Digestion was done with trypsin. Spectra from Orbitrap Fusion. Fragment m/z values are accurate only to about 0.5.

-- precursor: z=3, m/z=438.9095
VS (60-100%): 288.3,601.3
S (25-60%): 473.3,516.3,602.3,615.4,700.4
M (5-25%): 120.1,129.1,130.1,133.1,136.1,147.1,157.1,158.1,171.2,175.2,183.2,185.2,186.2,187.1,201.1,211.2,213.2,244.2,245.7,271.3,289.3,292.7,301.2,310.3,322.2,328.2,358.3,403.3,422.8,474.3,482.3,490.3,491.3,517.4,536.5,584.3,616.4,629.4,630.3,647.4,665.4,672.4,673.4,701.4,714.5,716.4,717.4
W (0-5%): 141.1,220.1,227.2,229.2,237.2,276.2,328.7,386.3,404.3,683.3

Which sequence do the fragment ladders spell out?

The neutral mass calculated from the precursor m/z 438.9095 and charge 3+ is 1313.707 Da.

y ladder, starting at 19.018 for water plus a proton, read from the C-terminus:
y1 175.2: +156.2 = R
y2 288.3: +113.1 = L/I
y3 403.3: +115.0 = D
y4 516.3: +113.0 = L/I
y5 615.4: +99.1 = V
y6 714.5: +99.1 = V
Last y -> MH+ (whole peptide): 600.2 = a stretch that the mass alone does not identify

b series, read from the N-terminus, beginning at a proton (1.007):
b2 244.2: +243.2 = a gap, perhaps D + K/Q, or E + N, or G + W, or R + S
b3 358.3: +114.1 = N
b4 473.3: +115.0 = D
b5 601.3: +128.0 = K/Q
b6 700.4: +99.1 = V

These steps get as far as [gap 243.2]ND(K/Q)VVLDLR, leaving the gaps open. L = Leu or Ile.

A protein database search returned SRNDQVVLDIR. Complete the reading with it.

Gap 243.2 -> SR (243.133)
Its calculated mass is 1313.705 Da, and the precursor gives 1313.707.

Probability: 99%
Fragment ions:
y1 175.2
b2-NH3 227.2
b2 244.2
y2 288.3
b5^2+ 301.2
b3 358.3
y3-NH3 386.3
y3 403.3
y3 M+1 404.3
b4 473.3
b4 M+1 474.3
y4 516.3
y4 M+1 517.4
y9^2+ 536.5
b5-NH3 584.3
b5 601.3
b5 M+1 602.3
y5 615.4
y5 M+1 616.4
b6 700.4
b6 M+1 701.4
y6 714.5